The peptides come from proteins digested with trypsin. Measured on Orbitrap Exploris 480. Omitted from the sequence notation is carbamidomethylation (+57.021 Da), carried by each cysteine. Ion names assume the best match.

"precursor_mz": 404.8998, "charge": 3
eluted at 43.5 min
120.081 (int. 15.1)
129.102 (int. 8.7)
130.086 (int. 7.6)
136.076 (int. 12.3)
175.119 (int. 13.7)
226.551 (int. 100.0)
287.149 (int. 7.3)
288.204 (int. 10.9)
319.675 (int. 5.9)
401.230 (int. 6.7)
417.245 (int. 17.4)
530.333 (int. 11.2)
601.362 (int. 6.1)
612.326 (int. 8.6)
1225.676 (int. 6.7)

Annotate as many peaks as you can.
* 120.081 = imm F
* 175.119 = y1
* 287.149 = b2-NH3
* 288.204 = y2
* 401.230 = b3
* 417.245 = y3
* 530.333 = y4
* 601.362 = y5
* 612.326 = b5

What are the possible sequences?
FRPPNALELR (99%)